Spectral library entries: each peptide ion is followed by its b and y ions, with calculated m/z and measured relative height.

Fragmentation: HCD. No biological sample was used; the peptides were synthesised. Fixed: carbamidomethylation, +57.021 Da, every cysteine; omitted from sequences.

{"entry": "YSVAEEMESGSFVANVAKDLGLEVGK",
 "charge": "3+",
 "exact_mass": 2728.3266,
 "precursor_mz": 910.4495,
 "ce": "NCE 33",
 "mz_values": [251.103,204.134,303.203,350.171,432.245,147.113,602.351,1029.594,421.208,657.375,958.557,715.435,830.462,1313.742,895.986,545.329,1242.705,550.251,679.293],
 "intensity_values": [100,74,56,37,35,31,26,25,22,20,19,19,18,16,14,13,12,12,8],
 "ann": ["b2","y2","y3","b3","y4","y1","y6","y10","b4","y13++","y9","y7","y8","y13","y18++","y5","y12","b5","b6"]}

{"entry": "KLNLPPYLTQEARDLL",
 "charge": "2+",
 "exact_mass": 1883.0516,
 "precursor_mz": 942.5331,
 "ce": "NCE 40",
 "mz_values": [1415.753,1318.700,587.351,945.500,708.380,1058.584,356.229,469.313,1221.647,242.186,844.452,716.394,516.314,1528.837,659.854,566.366,1642.880],
 "intensity_values": [100,59,49,39,33,27,25,22,18,16,12,11,7,6,4,4,4],
 "ann": ["y12","y11","y5","y8","y12++","y9","b3","b4","y10","b2","y7","y6","y4","y13","y11++","b5","y14"]}

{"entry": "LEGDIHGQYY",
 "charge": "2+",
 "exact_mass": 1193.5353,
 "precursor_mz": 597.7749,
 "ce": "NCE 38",
 "mz_values": [182.081,243.134,667.283,345.145,952.416,850.405,415.182,722.347,780.367,1081.458,665.325,300.155,528.266],
 "intensity_values": [100,97,88,57,49,39,30,29,28,25,23,8,5],
 "ann": ["y1","b2","y5","y2","y8","b8","b4","b7","y6","y9","b6","b3","b5"]}

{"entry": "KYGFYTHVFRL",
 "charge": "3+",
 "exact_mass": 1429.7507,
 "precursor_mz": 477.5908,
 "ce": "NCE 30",
 "mz_values": [651.835,570.303,534.340,435.271,671.399,336.203,772.446,468.259,541.793,386.727,935.510,449.216,760.366,288.203,659.319,496.255,292.166,1139.600,132.102,897.425,1082.578,498.751,267.674,349.187,572.285],
 "intensity_values": [100,87,69,48,43,34,27,26,18,17,14,10,8,7,7,5,5,3,3,2,2,2,1,1,1],
 "ann": ["y10++","y9++","y4","y3","y5","y5++","y6","y7++","y8++","y6++","y7","b7++","b6","y2","b5","b4","b2","y9","y1","b7","y8","b8++","y4++","b3","b9++"]}

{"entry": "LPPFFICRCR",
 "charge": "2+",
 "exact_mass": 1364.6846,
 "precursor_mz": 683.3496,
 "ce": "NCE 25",
 "mz_values": [626.808,578.281,211.144,1155.555,175.119,764.365,1058.502,875.448,1191.580,715.418],
 "intensity_values": [100,44,29,26,17,7,6,5,5,4],
 "ann": ["y9++","y8++","b2","y8","y1","y5","y7","b7","b9","b6"]}